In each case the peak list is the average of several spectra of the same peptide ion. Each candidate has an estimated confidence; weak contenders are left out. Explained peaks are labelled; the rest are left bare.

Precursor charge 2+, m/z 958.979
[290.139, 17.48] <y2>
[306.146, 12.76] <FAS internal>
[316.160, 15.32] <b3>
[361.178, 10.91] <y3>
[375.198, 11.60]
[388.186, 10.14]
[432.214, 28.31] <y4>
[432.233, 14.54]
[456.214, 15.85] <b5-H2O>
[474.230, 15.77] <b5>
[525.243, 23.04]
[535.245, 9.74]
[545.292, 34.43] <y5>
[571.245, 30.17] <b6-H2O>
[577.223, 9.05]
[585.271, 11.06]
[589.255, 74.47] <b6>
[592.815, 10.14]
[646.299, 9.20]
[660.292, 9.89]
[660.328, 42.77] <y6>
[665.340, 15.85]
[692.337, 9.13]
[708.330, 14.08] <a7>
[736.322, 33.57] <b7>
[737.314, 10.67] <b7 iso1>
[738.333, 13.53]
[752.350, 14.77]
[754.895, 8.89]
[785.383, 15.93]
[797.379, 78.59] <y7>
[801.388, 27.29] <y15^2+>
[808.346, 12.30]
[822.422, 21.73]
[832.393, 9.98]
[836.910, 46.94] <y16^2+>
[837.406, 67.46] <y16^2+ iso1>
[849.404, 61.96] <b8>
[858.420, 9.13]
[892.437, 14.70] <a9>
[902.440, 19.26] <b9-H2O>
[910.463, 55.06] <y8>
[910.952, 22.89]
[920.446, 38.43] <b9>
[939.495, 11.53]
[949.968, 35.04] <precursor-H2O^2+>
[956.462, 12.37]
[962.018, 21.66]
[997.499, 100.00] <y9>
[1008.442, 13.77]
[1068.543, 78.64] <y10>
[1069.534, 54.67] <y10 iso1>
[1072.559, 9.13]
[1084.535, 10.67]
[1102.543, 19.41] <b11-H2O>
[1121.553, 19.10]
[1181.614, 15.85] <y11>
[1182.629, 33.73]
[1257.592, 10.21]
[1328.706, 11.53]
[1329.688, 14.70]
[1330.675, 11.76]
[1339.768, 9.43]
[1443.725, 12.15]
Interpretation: PFASADFLASLHDLAADR (0.99)
Matched intensity: 69%
Order not fixed by the main ion series: P1-F2, S4-A5, D17-R18

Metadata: Sample origin: Zea mays. Fragmentation mode: CID.